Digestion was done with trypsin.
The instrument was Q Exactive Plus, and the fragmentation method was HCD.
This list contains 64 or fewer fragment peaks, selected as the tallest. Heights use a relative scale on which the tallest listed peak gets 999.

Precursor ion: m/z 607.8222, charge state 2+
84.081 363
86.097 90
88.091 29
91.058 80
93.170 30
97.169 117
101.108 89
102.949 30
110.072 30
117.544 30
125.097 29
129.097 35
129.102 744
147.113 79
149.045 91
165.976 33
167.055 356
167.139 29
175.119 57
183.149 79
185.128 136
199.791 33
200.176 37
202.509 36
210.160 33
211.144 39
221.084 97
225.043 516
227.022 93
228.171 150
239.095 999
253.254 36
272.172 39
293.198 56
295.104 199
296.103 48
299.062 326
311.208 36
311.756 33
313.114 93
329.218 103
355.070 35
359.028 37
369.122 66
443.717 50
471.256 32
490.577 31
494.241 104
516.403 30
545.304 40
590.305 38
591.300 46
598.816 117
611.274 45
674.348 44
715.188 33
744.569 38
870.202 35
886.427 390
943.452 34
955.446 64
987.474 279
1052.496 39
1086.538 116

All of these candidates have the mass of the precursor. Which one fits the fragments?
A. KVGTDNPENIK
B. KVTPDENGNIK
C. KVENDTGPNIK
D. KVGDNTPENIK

The answer is B. A count of matched b and y ions gives 6 for A, 11 for B, 7 for C and 6 for D.

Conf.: 0.99
Ions assigned: Imm-K-NH3 at 84.081, Imm-L/I at 86.097, a1 at 101.108, y1-H2O at 129.102, y1 at 147.113, a2 at 200.176, b2-H2O at 210.160, b2-NH3 at 211.144, b2 at 228.171, b3-H2O at 311.208, b3 at 329.218, y8++ at 443.717, y9++ at 494.241, y5 at 545.304, p-H2O++ at 598.816, y6 at 674.348, y8 at 886.427, b9 at 955.446, y9 at 987.474, y10 at 1086.538